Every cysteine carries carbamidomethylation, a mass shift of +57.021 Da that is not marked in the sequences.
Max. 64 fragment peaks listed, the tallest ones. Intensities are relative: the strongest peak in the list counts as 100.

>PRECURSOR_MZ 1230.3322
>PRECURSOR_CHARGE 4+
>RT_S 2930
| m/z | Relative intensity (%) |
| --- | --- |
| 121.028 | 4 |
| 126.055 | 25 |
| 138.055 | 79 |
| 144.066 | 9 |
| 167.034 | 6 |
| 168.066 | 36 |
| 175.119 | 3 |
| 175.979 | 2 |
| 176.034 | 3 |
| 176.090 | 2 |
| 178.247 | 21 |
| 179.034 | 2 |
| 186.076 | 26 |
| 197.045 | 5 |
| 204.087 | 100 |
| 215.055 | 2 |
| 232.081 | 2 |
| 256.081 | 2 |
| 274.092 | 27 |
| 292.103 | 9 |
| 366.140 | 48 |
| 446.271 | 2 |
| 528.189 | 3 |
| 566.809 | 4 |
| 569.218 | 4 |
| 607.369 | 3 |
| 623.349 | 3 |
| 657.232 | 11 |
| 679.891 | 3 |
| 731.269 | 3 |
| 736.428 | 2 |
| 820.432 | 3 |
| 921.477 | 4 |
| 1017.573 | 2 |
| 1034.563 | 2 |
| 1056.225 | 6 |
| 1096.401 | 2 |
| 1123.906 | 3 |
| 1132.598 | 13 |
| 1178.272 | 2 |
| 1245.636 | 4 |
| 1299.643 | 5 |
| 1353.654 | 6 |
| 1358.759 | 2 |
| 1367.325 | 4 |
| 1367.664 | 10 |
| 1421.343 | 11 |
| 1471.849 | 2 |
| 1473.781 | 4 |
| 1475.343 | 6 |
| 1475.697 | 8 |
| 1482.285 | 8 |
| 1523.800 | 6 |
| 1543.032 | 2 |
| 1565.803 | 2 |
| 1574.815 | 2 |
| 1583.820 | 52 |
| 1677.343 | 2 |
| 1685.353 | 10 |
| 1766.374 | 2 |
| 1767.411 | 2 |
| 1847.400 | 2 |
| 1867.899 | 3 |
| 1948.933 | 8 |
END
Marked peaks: 175.12 (y1 +R) | 446.27 (y4 +TGL) | 820.43 (y7 +CTL) | 921.48 (y8 +T) | 1034.56 (y9 +L) | 607.37 (b5) | 1017.57 (b9) | 1132.60 (b10 +D) | 566.81 (b10++) | 623.35 (b11++ +L) | 1358.76 (b12 +L) | 679.89 (b12++) | 1471.85 (b13 +L) | 736.43 (b13++) | 1475.70 (y14-NH3) | 138.06 (oxonium HexNAc fragment) | 144.07 (oxonium HexNAc fragment) | 168.07 (oxonium HexNAc-2H2O) | 186.08 (oxonium HexNAc-H2O) | 204.09 (oxonium HexNAc) | 274.09 (oxonium NeuAc-H2O) | 292.10 (oxonium NeuAc) | 366.14 (oxonium HexHexNAc) | 528.19 (oxonium Hex2HexNAc) | 657.23 (oxonium HexHexNAcNeuAc) | 1056.23 (Y1+++) | 1123.91 (Y2+++) | 1482.29 (Y0++) | 1583.82 (Y1++) | 1685.35 (Y2++) | 1766.37 (Y3++) | 1847.40 (Y4++)
What it could be:
  LSLHRPALEDLLLGSEAN[Glycan:HexNAc5Hex4NeuAc1]LTCTLTGLR: 90%
Modifications: an N-glycan of composition HexNAc5Hex4NeuAc1 on N18
Chemical formula: C203H341N43O94S
Calculated mass: 4917.2946 Da
Mass error: +1.0 ppm
Share of listed intensity explained: 75%
Backbone bonds with an ion: 11 of 26
Observed mass: 4917.300 Da

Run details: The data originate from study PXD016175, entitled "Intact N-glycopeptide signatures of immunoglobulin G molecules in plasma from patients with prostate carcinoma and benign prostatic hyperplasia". Taxon: Homo sapiens. Recorded for this sample: material: blood plasma, purified IgG; clinical group: prostate carcinoma; extract: HILIC N-glycopeptide enrichment. The digesting enzyme was trypsin. Setup: Orbitrap Fusion Lumos, HCD.